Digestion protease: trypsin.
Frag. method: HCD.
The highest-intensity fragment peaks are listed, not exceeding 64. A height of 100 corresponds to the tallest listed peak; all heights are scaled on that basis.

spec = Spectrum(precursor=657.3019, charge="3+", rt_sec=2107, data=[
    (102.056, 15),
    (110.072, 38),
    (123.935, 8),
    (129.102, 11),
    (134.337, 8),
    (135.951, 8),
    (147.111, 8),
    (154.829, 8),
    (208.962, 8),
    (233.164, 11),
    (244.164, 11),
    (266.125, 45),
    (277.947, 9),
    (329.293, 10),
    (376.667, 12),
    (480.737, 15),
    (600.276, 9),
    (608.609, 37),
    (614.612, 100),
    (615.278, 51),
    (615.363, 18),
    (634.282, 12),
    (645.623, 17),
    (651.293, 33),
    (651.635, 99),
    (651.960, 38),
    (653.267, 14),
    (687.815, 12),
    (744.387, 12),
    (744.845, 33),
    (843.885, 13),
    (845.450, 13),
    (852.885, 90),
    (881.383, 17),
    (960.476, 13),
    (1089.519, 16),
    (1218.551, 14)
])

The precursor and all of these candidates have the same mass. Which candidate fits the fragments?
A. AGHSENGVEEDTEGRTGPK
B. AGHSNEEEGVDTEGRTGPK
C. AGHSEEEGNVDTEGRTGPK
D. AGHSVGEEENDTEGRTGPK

A = AGHSENGVEEDTEGRTGPK. Matched b and y ion counts: 15 for A, 9 for B, 10 for C and 9 for D.

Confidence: 99%
Interpreted peaks: 147.11 y1 +K, 244.16 y2 +P, 615.36 y6, 744.39 y7 +E, 845.45 y8 +T, 960.48 y9 +D, 480.74 y9++, 1089.52 y10 +E, 1218.55 y11 +E, 744.85 y14++ +NGV, 852.89 y16++ +SE, 614.61 y17+++ +H, 266.13 b3 +AGH, 653.27 b7, 376.67 b8++ +V, 881.38 b9 +E, 129.10 y1-H2O, 843.89 y16-H2O++, 651.29 p-H2O+++, 651.64 p-NH3+++, 102.06 immonium E, 110.07 immonium H